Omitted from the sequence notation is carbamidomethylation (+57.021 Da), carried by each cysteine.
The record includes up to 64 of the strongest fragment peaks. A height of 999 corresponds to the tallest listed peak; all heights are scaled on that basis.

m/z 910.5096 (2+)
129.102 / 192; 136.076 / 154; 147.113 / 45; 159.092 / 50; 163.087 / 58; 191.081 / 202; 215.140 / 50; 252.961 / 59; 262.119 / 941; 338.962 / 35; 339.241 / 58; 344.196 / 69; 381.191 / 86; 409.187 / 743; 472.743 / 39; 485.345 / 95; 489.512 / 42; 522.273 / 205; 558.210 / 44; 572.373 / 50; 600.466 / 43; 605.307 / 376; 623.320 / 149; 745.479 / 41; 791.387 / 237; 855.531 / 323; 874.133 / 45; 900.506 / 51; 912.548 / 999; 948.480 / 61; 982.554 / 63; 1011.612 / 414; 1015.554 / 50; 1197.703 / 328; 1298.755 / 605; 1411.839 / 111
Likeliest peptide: [Carbamyl]-FAFITWVGPSVSPLKK - 90%
PTMs: carbamylation on the N-terminus | Monoisotopic mass: 1819.0032 Da | Taxon: Nematostella vectensis | Precursor neutral mass: 1819.005 Da | Stretches of unproven order: P9-V11, P13-K15
Annotated peaks: y1-H2O (129.10), y1 (147.11), imm W (159.09), a1 (163.09), b1 (191.08), internal IT (215.14), b2 (262.12), internal PLK (339.24), a3 (381.19), b3 (409.19), y4 (485.35), b4 (522.27), y5 (572.37), b5-H2O (605.31), b5 (623.32), b6-H2O (791.39), y8 (855.53), y9 (912.55), y10 (1011.61), y11 (1197.70), y12 (1298.76), y13 (1411.84)

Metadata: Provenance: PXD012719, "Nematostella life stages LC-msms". Sample: Nematostella vectensis. The peptides come from proteins digested with trypsin. MS used: Q Exactive. Charge deconvolution was applied to those fragments whose charge was readable.